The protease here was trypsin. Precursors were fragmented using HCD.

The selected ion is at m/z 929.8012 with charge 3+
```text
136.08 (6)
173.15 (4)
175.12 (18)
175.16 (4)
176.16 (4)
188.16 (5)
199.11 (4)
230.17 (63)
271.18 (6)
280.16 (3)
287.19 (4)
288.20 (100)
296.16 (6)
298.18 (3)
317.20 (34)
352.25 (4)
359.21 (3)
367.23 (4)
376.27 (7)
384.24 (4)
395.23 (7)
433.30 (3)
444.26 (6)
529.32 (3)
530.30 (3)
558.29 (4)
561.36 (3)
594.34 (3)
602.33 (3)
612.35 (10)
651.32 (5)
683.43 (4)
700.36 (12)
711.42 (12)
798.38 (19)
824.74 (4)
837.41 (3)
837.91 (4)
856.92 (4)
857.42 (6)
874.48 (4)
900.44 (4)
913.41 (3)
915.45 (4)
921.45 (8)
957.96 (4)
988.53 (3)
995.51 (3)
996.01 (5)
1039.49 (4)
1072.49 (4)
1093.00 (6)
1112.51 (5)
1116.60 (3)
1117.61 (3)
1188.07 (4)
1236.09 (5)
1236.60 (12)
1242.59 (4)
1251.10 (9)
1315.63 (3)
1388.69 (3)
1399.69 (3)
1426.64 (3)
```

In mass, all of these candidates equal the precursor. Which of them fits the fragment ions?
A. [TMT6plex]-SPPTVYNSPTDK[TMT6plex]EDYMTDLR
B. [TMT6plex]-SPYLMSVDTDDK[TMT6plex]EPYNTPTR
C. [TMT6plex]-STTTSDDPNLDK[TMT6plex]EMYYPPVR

The answer is A, [TMT6plex]-SPPTVYNSPTDK[TMT6plex]EDYMTDLR.

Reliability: 99%
What each peak is: [(136.08, "Imm-Y"), (175.12, "y1"), (199.11, "internal PT"), (230.17, "whole tag"), (271.18, "y2-NH3"), (280.16, "internal PTV-H2O"), (288.20, "y2"), (296.16, "internal PPT"), (298.18, "internal PTV"), (317.20, "b1"), (395.23, "internal PPTV"), (558.29, "internal PPTVY"), (594.34, "b4-H2O"), (602.33, "internal DK[TMT6plex]E"), (612.35, "b4"), (683.43, "a5"), (700.36, "y9++"), (711.42, "b5"), (798.38, "y6"), (856.92, "y12++"), (857.42, "y12++ iso1"), (874.48, "b6"), (900.44, "y13++"), (913.41, "y7"), (988.53, "b7"), (995.51, "b14++"), (996.01, "b14++ iso1"), (1236.09, "y19++"), (1236.60, "y19++ iso1"), (1388.69, "b11"), (1399.69, "y9")]